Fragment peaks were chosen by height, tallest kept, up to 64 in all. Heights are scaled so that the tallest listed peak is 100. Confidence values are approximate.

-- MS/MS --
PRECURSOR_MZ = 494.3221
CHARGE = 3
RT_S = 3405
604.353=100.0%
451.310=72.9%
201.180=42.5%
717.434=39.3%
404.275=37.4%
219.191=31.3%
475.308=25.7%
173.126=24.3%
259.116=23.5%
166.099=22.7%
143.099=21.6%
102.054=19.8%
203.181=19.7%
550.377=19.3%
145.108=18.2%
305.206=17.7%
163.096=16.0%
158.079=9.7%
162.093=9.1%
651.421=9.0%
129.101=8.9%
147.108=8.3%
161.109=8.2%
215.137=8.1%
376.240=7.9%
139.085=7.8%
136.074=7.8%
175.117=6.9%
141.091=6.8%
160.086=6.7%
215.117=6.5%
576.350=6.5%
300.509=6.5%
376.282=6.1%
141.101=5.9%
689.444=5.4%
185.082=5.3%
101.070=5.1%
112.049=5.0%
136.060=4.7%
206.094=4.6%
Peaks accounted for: y1 +K[iTRAQ8plex] (451.31), y2 +V (550.38), y3 +T (651.42), b1 +[iTRAQ8plex]-V (404.28), b2 +A (475.31), b3 +E (604.35), b4 +I (717.43), a1 (376.28), a4 (689.44), E immonium (102.05), cleaved tag (305.21)
Peptide call: [iTRAQ8plex]-VAEILTVK[iTRAQ8plex] (0.98)
Elemental formula: C54[13C]14H121N15[15N]2O18 | Mass error: -2.8 ppm | Explained intensity: 49% | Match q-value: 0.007 | Source protein: Aconitate hydratase, mitochondrial (mAcon2, Q8T4D6) | Residues: 249-256 | Species: Drosophila melanogaster | Neutral mass: 1479.944 Da | Residues whose order the peaks leave open: none

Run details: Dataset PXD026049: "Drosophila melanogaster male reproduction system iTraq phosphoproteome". The sample was obtained from Drosophila melanogaster. Conditions of this sample: material: male reproductive system (testis, accessory gland, ejaculatory duct, ejaculatory bulb); extract: TiO2 phosphopeptide enrichment; mixed conditions: Wolbachia wMel-infected and uninfected males, 3 replicates each. Proteins were subjected to digestion with trypsin. Mass spectrometer Q Exactive HF, fragmentation HCD.